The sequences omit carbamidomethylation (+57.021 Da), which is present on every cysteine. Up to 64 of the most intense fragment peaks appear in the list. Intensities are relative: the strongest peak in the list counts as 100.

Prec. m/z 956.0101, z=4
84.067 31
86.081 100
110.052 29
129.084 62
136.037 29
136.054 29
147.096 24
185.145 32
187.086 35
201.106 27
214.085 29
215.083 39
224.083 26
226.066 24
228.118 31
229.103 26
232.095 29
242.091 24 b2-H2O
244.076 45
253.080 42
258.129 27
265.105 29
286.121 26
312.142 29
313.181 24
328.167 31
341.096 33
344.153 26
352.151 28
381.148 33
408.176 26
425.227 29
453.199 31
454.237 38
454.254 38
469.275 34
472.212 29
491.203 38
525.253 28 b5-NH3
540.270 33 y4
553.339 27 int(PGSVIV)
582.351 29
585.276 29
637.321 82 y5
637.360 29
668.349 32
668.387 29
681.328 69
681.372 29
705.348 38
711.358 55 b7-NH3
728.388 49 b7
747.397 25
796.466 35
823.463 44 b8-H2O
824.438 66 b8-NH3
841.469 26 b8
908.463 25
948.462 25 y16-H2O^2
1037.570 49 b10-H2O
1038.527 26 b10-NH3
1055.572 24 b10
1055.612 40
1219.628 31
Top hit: QMKPGSVIVDVAIDQGGIVETVDHITTHDQPTYEK
Confidence in the match: 0.60
Also possible: none found
Measured neutral mass: 3820.011 Da

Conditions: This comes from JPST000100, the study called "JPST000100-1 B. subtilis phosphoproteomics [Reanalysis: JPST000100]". The biological source of the sample is Bacillus subtilis. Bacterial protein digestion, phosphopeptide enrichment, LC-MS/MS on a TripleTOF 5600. Sample conditions: extract: phosphopeptide enrichment. The digestion used trypsin. The peptides were measured on TripleTOF 5600.